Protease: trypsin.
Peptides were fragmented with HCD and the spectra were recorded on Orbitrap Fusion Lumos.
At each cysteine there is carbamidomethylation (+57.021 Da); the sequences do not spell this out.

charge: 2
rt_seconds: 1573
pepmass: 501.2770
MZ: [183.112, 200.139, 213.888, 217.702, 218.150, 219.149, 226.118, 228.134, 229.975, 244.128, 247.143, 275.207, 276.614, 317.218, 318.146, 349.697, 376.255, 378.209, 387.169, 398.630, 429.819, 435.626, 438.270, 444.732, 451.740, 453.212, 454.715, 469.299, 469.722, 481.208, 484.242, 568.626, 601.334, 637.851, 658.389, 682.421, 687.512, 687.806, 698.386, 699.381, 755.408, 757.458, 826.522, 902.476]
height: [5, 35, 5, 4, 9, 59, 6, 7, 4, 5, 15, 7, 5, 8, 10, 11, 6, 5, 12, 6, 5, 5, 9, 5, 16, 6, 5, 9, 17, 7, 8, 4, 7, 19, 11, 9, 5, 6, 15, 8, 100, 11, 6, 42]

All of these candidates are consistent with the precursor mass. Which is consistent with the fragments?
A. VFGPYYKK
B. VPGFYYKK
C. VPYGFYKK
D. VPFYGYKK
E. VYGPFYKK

A, VFGPYYKK. b and y ions with a match: 10 for A, 5 for B, 4 for C, 4 for D and 4 for E.

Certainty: secure, 99%
Peak assignments: a(2) at 219.149; b(2) at 247.143; y(2) at 275.207; int GPY at 318.146; y(5)^2 at 349.697; y(6)^2 at 378.209; y(3) at 438.270; y(7)^2 at 451.740; int GPYY at 481.208; y(4) at 601.334; y(5) at 698.386; y(6) at 755.408; y(7) at 902.476